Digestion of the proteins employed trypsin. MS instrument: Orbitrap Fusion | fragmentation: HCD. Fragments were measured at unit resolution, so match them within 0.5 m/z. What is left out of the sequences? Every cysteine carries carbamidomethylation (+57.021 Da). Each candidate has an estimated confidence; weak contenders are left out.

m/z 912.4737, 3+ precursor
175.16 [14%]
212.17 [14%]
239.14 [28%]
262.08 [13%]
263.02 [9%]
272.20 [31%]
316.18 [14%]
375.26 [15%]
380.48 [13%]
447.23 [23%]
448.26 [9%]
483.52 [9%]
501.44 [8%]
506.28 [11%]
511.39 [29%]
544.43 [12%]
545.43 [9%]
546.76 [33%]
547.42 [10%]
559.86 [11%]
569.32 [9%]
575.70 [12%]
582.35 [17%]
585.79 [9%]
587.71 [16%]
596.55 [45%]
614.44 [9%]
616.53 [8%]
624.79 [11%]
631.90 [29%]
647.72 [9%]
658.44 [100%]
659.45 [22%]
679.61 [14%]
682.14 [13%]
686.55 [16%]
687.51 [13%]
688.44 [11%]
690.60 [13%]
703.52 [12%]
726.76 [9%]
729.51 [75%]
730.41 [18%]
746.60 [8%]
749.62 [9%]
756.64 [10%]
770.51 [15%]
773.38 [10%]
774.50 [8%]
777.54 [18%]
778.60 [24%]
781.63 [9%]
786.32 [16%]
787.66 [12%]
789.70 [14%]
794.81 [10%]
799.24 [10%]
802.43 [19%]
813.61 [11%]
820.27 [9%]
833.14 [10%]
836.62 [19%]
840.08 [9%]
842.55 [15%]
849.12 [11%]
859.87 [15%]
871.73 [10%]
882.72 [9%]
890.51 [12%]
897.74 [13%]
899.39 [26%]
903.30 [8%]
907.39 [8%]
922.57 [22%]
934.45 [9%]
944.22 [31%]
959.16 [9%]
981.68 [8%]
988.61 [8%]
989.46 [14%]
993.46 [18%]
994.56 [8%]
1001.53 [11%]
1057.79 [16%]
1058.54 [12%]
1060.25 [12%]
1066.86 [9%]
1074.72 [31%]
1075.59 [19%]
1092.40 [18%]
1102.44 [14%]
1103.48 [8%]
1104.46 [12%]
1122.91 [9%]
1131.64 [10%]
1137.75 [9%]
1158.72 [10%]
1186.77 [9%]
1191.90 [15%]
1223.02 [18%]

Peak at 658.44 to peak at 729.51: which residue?
A difference of 71.07 is observed; it matches alanine (A), residue mass 71.04.

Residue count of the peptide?
Residues: 28.

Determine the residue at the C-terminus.
Arginine (R).

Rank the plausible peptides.
THPAVPGDFVAVAISDTGTGIAPADLSR, very high

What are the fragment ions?
y1 175.16 | y2 262.08 | y3 375.26 | y6 658.44 | y7 729.51 | y8 842.55 | y11 1057.79 | y12 1158.72 | b2 239.14 | b5 506.28 | b9 922.57 | b10^2 511.39 | b11^2 546.76 | b12^2 596.55 | b16^2 789.70 | b17^2 840.08 | b11-H2O 1074.72 | y6 isotope 659.45 | y7 isotope 730.41 | b11-H2O isotope 1075.59

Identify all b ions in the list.
b2, b5, b9, b10, b11, b12, b16 and b17.